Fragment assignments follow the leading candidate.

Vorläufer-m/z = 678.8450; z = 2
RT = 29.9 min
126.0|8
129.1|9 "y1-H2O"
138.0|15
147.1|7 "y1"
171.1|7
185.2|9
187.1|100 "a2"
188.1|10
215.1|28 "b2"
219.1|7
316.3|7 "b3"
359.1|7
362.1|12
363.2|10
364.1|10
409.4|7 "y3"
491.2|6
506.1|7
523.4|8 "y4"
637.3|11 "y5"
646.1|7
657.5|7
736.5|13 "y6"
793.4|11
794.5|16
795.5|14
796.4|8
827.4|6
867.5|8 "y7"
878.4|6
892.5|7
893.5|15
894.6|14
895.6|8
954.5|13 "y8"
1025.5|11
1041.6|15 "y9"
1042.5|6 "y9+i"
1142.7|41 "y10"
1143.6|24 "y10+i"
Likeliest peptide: TITSSMVNNYVK (firm)
Elemental formula: C58H97N15O20S
Precursor mass error: -0.0 ppm
Matched intensity: 55%
Backbone bonds with an ion: 9 of 11
Source protein: DUF1836 domain-containing protein (Ccel_3211, B8I0U5)
Protein positions: 61-72
Taxon: Ruminiclostridium cellulolyticum
Precursor neutral mass: 1355.675 Da
Residues whose order the peaks leave open: T1-I2, Y10-V11

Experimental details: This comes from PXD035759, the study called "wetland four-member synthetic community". Sample details: organism: Ruminiclostridium cellulolyticum + Desulfovibrio vulgaris + Methanospirillum hungatei + Methanosaeta concilii; strain: H10 + Hildenborough + JF-1 + GP6; material: cells (quad-culture cell pellet); medium: modified VM medium with 10 g/L cellulose. Peptides were produced with trypsin as the protease. The fragmentation method was HCD, and the measurements were made on LTQ Orbitrap Elite. Fragment m/z values are accurate only to about 0.5.